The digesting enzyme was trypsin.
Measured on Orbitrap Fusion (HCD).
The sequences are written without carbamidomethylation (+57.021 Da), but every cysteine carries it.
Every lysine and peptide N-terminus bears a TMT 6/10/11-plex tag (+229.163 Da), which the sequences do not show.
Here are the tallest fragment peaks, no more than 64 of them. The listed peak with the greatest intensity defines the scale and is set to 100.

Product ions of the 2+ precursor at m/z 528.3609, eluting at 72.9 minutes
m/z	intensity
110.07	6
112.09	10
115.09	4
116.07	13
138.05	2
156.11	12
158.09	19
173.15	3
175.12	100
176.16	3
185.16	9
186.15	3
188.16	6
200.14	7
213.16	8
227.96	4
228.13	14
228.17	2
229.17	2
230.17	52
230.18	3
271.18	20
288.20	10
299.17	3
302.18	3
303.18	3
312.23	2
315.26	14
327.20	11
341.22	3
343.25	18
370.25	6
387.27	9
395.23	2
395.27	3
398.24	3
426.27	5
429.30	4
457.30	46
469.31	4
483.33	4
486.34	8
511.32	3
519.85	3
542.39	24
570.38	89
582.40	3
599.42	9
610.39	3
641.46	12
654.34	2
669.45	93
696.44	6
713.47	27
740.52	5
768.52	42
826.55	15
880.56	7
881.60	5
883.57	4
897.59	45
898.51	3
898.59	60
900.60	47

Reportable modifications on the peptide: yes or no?
No, nothing to report.

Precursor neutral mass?
1054.707 Da. Working: subtract the proton mass 1.00728 from the m/z, then multiply by 2.

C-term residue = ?
R (arginine).

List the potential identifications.
LNLVVLR, probability 0.99

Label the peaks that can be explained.
R-NH3 immonium at 112.09 | y1-NH3 at 158.09 | y1 at 175.12 | LV-CO internal at 185.16 | NL-CO internal at 200.14 | LV internal at 213.16 | NL internal at 228.13 | whole tag at 230.17 | y2-NH3 at 271.18 | y2 at 288.20 | LVV internal at 312.23 | a1 at 315.26 | NLV internal at 327.20 | b1 at 343.25 | y3-NH3 at 370.25 | y3 at 387.27 | NLVV internal at 426.27 | a2 at 429.30 | b2 at 457.30 | y4-NH3 at 469.31 | y4 at 486.34 | precursor-NH3^2 at 519.85 | a3 at 542.39 | b3 at 570.38 | y5-NH3 at 582.40 | y5 at 599.42 | a4 at 641.46 | b4 at 669.45 | y6-NH3 at 696.44 | y6 at 713.47 | a5 at 740.52 | b5 at 768.52 | b6 at 881.60

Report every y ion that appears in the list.
y1, y2, y3, y4, y5 and y6.

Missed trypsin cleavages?
None.

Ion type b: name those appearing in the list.
b1, b2, b3, b4, b5 and b6.